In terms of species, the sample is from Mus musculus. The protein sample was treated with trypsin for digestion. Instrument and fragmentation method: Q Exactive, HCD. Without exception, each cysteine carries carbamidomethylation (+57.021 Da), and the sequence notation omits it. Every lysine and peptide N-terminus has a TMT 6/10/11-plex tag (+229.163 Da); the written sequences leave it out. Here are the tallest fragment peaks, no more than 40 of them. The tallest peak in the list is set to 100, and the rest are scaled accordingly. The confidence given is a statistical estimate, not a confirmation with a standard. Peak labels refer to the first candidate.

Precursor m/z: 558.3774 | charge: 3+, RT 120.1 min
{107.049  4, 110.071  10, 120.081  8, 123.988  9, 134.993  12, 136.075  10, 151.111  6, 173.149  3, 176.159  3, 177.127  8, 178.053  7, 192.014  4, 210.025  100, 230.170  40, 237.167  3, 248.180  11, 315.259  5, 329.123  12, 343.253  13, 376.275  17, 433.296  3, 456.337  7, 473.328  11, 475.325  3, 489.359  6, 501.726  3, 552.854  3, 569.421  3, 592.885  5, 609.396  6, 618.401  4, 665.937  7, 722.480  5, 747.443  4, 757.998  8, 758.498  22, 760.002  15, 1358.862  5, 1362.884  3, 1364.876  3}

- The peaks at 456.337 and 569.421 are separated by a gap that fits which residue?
  Gap: 113.084 | Match: leucine or isoleucine (L/I) | Residue mass: 113.084

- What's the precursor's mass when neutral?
  The calculation (m/z − 1.00728) × 3 returns 1672.110 Da.

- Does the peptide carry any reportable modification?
  The answer is no.

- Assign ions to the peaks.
  376.275 (y1); 489.359 (y2); 618.401 (y3); 747.443 (y4); 552.854 (y5²⁺); 609.396 (y6²⁺); 665.937 (y7²⁺); 343.253 (b1); 456.337 (b2); 569.421 (b3); 592.885 (b6²⁺); 315.259 (a1); 230.170 (cleaved tag)

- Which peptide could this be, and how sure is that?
  LILKEELK
ID confidence: 99%

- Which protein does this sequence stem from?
  Pentatricopeptide repeat-containing protein 2, mitochondrial (Ptcd2, Q8R3K3), residues 82 to 89.

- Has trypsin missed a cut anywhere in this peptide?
  Yes; the enzyme missed 1, after K4.